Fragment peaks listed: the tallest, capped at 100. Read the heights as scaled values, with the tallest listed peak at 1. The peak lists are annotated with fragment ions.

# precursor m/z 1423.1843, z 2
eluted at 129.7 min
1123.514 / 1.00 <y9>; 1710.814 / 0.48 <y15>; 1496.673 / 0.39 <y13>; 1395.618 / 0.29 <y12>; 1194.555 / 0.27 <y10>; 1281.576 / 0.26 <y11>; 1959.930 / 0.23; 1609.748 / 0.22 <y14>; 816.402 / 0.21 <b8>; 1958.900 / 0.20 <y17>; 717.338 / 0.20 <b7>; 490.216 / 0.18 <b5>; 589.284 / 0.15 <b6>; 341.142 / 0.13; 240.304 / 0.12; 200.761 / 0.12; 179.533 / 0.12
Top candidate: SLSSDVQVATFTLTNSAPMTQSFQER
Confidence in the match: probable, 90%
Could also be: n/a
Molecular formula: C121H193N33O44S | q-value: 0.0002 | Protein: Endonuclease domain-containing 1 protein (ENDOD1, O94919) | Species: Homo sapiens | Residues the ladder does not order: S1-D5, T10-F11, P18-R26

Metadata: The sample was prepared from Homo sapiens. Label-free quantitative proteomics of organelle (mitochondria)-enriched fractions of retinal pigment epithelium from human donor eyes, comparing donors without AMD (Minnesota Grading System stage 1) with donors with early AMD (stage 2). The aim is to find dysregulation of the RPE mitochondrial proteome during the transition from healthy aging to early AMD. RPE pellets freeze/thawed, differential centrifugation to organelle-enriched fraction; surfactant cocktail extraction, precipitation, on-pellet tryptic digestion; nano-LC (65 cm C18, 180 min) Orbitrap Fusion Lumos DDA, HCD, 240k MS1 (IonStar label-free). Conditions of this sample: material: retinal pigment epithelium, organelle-enriched fraction; clinical group: no AMD (Minnesota Grading System stage 1). enzyme=trypsin. Which instrument? Orbitrap Fusion Lumos.